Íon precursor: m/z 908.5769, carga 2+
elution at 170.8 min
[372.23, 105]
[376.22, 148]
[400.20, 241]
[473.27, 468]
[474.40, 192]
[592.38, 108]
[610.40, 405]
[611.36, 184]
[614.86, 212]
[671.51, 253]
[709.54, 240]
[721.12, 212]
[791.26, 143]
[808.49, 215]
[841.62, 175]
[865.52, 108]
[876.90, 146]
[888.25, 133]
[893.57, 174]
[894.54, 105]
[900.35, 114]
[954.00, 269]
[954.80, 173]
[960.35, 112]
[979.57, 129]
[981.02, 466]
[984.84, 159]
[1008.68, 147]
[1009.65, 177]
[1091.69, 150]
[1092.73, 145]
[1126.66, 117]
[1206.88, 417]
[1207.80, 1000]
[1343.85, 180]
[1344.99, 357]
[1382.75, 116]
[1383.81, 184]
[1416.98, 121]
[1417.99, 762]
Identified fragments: {"376.22": "y1 +K[+229.1629]", "473.27": "y2 +P", "610.40": "y3 +H", "1008.68": "y7", "1416.98": "y11", "400.20": "b2 +[+229.1629]-GI", "709.54": "b5 +PVL", "808.49": "b6 +V", "865.52": "b7 +G", "1091.69": "b9 +LL", "1206.88": "b10 +D", "1343.85": "b11 +H", "721.12": "b12^2+ +P", "592.38": "y3-H2O", "372.23": "a2", "474.40": "y2 isotope", "611.36": "y3 isotope"}
Peptide: [+229.1629]-GIPVLVGLLDHPK[+229.1629]
Match confidence: 99%
PTMs: a TMT 6/10/11-plex tag on the N-terminus and a TMT 6/10/11-plex tag on K13
Precursor mass error: +0.3 ppm
Cleavages seen: 8 of 12
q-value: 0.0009
Protein's organism: Homo sapiens
Measured neutral mass: 1815.139 Da
Order not fixed by the main ion series: G1-I2, P3-L5

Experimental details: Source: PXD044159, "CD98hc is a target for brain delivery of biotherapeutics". The specimen is from Homo sapiens. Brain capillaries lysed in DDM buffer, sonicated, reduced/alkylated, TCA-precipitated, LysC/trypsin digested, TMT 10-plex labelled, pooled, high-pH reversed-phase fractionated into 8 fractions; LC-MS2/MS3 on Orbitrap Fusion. Digestion protease: trypsin. Instrument used: Orbitrap Fusion. Fragmentation used: CID. MS2 resolution: low (0.5 m/z tolerance).